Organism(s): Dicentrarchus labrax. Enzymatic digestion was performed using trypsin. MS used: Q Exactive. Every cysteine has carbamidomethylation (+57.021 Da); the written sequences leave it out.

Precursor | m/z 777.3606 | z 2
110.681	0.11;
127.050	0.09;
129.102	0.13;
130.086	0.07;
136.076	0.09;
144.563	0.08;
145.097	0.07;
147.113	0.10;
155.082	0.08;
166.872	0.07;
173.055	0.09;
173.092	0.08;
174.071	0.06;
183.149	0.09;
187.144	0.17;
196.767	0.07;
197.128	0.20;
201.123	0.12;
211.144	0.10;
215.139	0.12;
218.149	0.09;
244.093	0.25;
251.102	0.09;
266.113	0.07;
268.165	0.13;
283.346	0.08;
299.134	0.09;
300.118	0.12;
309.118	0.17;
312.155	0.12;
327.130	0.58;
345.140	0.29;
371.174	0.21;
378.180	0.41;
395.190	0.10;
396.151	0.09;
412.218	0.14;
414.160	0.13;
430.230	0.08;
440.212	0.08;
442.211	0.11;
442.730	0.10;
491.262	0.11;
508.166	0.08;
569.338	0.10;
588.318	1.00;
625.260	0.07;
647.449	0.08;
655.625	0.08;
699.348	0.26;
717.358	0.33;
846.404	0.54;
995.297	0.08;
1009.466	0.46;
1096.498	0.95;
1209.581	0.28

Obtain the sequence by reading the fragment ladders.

For the precursor at m/z 777.3606 in charge state 2+, the neutral mass is 1552.707 Da.

Start at 19.018 (water plus a proton) and follow the y series from the C-terminus:
y1 147.113: +128.095 = K
y2 218.149: +71.036 = A
y3 378.180: +160.031 = C(+57.02)
y4 491.262: +113.082 = L/I
y5 588.318: +97.056 = P
y6 717.358: +129.040 = E
y7 846.404: +129.046 = E
y8 1009.466: +163.062 = Y
y9 1096.498: +87.032 = S
y10 1209.581: +113.083 = L/I
Gap from the last y ion to MH+: 344.13 = an unread stretch

Series: b; read from: N-terminus; start: a proton (1.007):
b2 173.055: +172.048 = a gap, perhaps D + G
b3 244.093: +71.038 = A
b4 345.140: +101.047 = T

That gives [172.048 Da]ATLSYEEPLCAK; these steps do not settle the rest. I and L are not distinguished.

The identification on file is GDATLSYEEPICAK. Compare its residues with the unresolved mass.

172.048 = GD (calculated 172.048)
Its calculated mass is 1552.708 Da, and the precursor gives 1552.707.

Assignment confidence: 0.99
Assigned peaks: 129.102: y(1)-H2O, 130.086: y(1)-NH3, 136.076: Imm-Y, 145.097: int. AT-CO, 147.113: y(1), 155.082: int. AT-H2O, 173.055: b(2), 173.092: int. AT, 183.149: int. PI-CO, 187.144: int. TL-CO, 197.128: int. TL-H2O, 201.123: y(2)-NH3, 211.144: int. PI, 215.139: int. TL, 218.149: y(2), 244.093: b(3), 251.102: int. SY, 327.130: b(4)-H2O, 345.140: b(4), 371.174: int. PIC, 378.180: y(3), 440.212: b(5)-H2O, 442.211: int. PICA, 491.262: y(4), 588.318: y(5), 699.348: y(6)-H2O, 717.358: y(6), 846.404: y(7), 1009.466: y(8), 1096.498: y(9), 1209.581: y(10)